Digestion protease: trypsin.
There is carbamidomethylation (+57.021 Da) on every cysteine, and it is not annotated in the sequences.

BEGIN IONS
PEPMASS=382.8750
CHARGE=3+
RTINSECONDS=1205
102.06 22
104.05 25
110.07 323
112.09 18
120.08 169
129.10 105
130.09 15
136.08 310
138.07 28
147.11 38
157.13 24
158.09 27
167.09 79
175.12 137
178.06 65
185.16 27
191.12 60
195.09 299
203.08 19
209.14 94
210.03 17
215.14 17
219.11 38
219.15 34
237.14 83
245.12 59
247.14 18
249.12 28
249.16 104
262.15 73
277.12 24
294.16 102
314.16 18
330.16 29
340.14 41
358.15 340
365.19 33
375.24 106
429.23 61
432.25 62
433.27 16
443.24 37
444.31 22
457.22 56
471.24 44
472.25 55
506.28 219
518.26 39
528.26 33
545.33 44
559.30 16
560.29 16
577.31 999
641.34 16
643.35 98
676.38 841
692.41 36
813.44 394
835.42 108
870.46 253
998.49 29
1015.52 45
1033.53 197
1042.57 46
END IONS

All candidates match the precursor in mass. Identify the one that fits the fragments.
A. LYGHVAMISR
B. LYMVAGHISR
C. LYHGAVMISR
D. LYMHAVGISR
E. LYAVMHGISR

A (LYGHVAMISR). Matched b and y ions per candidate: 12 for A, 6 for B, 10 for C, 6 for D and 6 for E.

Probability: 99%
Fragment ions: {"immonium M": 104.05, "immonium H": 110.07, "immonium R-NH3": 112.09, "immonium Y": 136.08, "y1-NH3": 158.09, "internal GH-CO": 167.09, "y1": 175.12, "internal GH": 195.09, "internal AM": 203.08, "internal HV-CO": 209.14, "internal HV": 237.14, "y2-NH3": 245.12, "a2": 249.16, "y2": 262.15, "internal GHV": 294.16, "internal YGH": 358.15, "internal GHVA": 365.19, "y3": 375.24, "b8++": 443.24, "internal YGHV": 457.22, "b4": 471.24, "y4": 506.28, "y5-H2O": 559.30, "y5-NH3": 560.29, "y5": 577.31, "b6": 641.34, "y6": 676.38, "y7": 813.44, "y8": 870.46, "y9-H2O": 1015.52, "y9": 1033.53}